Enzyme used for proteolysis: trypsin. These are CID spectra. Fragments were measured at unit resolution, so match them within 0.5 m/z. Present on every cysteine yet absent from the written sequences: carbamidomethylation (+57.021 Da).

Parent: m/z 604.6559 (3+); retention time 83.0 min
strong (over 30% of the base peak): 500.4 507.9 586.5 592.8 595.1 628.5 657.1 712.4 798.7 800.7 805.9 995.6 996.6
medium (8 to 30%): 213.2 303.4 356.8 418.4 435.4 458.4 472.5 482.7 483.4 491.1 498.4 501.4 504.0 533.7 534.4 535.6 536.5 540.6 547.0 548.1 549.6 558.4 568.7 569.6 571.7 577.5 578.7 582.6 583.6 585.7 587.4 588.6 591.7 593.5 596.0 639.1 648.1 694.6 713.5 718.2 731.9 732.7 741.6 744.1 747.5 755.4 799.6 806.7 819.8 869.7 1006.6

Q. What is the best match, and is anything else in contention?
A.
1. FREQDAPVAGLQPVER (confidence 90%)

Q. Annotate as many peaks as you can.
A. 500.4 y4; 628.5 y5 +Q; 741.6 y6 +L; 798.7 y7 +G; 869.7 y8 +A; 435.4 y8++; 533.7 y10++ +PV; 747.5 b6; 472.5 b8++ +PV; 507.9 b9++ +A; 536.5 b10++ +G; 592.8 b11++ +L; 657.1 b12++ +Q; 819.8 b15++ +PVE; 483.4 y4-NH3; 755.4 y14++ or b14++; 501.4 y4 isotope; 799.6 y7 isotope

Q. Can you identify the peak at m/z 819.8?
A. Ion b15++ is the peak at m/z 819.8: the first 15 residues (FREQDAPVAGLQPVE), charge 2+.

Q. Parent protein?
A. Latent-transforming growth factor beta-binding protein 2 (LTBP2, Q14767), residues 72 to 87.

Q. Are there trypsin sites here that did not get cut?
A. The enzyme failed to cut after R2, giving a count of 1.